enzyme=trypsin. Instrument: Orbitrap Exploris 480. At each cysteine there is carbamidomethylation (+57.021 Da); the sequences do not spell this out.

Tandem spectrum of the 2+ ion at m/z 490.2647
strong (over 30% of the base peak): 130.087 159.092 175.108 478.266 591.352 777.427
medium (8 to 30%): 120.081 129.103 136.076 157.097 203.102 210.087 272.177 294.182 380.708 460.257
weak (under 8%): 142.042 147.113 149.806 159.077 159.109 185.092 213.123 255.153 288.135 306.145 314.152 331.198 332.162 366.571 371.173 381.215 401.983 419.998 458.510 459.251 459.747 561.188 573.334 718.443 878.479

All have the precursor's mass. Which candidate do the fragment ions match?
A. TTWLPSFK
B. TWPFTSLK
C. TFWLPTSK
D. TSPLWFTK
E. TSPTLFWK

Answer: A (TTWLPSFK). Matched b and y fragment ions: 8 for A, 3 for B, 2 for C, 2 for D and 2 for E.

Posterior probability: 0.99
Annotated peaks: y4 478.266, a2 175.108, y6 777.427, Imm-W 159.092, y1-NH3 130.087, y5 591.352, b2 203.102, y6-NH3 2+ 380.708, y2 294.182, Imm-F 120.081, y1-H2O 129.103, y4-H2O 460.257, y3 381.215, b2-H2O 185.092, y1 147.113, internal-TW 288.135, b3-H2O 371.173, y7 878.479, y5-H2O 573.334, internal-PSF-H2O 314.152, internal-PSF 332.162